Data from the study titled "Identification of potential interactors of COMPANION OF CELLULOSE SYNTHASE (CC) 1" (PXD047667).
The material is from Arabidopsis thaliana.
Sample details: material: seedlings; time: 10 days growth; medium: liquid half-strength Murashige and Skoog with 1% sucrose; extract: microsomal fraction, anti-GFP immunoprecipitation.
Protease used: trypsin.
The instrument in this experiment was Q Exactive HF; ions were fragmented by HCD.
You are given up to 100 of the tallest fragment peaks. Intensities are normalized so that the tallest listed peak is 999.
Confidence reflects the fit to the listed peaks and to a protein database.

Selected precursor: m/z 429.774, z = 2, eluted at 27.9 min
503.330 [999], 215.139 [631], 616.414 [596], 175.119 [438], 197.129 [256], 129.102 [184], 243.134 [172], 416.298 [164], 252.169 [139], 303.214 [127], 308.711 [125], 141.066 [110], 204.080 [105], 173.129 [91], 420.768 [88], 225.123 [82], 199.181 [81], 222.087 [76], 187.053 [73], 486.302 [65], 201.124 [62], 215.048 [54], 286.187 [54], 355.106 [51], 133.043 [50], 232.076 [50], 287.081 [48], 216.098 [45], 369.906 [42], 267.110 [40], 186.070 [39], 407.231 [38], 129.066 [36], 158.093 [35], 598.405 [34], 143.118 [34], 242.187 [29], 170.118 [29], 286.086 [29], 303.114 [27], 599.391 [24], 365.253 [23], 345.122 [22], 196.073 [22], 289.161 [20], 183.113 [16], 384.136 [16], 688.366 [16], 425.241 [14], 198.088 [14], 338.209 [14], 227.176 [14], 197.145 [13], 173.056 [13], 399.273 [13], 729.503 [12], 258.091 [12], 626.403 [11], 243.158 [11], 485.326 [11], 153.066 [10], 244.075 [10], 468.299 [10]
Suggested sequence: ELISLKR
Conf.: 0.99
Could also be: none in contention
Mods: none
Formula: C38H71N11O11
Share of listed intensity explained: 72%
Backbone bonds with an ion: 6 of 6
Protein match: Large ribosomal subunit protein uL30y (RPL7B, P60040)
Measured neutral mass: 857.533 Da
Annotation: 158.09 y1-NH3+, 173.13 int(IS-CO), 175.12 y1+, 183.11 int(IS-H2O), 199.18 int(LI-CO), 201.12 int(IS), 215.14 a2+, 225.12 b2-H2O+, 227.18 int(LI), 242.19 int(LK), 243.13 b2+, 252.17 y4++, 286.19 y2-NH3+, 303.21 y2+, 308.71 y5++, 338.21 b3-H2O+, 365.25 y6++, 399.27 y3-NH3+, 416.30 y3+, 420.77 p-H2O++, 425.24 b4-H2O+, 486.30 y4-NH3+, 503.33 y4+, 598.41 y5-H2O+, 599.39 y5-NH3+, 616.41 y5+, 729.50 y6+